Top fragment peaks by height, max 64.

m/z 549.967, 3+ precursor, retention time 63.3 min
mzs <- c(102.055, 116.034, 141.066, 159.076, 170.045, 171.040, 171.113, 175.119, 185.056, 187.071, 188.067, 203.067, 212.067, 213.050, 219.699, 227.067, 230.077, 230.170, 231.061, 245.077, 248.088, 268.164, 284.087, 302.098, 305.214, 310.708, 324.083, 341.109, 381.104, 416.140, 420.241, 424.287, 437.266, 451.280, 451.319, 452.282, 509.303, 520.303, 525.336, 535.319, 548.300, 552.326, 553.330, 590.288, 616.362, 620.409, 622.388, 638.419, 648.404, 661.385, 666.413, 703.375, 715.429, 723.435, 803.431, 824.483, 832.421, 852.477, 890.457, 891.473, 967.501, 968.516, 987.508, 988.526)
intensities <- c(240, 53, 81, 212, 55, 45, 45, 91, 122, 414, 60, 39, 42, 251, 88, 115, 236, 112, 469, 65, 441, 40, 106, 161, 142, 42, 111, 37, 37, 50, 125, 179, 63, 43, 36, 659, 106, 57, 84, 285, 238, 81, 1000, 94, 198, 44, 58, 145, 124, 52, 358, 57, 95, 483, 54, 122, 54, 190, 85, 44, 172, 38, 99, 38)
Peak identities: 102.06 immonium E, 175.12 y1, 305.21 intact tag, 420.24 b1, 520.30 a2, 548.30 b2, 661.39 b3, 803.43 y7, 890.46 y8, 987.51 y9
What it could be:
#1 [TMTpro]-DQIPSGIESLER - good, 90%
Chemical formula: C64[13C]7H119N17[15N]2O25; Matched intensity: 12%; Measured neutral mass: 1646.879 Da; Order taken from the database: G6-E11
Probable second peptide in the scan: [TMTpro]-FTLGEDN (2+), giving 248.09 y2, 553.33 b2, 666.41 b3, 723.44 b4, 852.48 b5, 967.50 b6

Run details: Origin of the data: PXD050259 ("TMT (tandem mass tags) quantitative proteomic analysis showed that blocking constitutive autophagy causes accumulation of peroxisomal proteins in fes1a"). Source organism: Arabidopsis thaliana. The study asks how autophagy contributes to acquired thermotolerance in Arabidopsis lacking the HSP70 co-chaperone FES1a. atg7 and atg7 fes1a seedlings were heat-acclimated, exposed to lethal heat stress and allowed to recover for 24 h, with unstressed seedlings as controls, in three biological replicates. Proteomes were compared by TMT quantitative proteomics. Sample conditions: material: seedlings; medium: MS solid medium. Proteolysis: trypsin. Mass spectrometer Q Exactive HF, fragmentation HCD.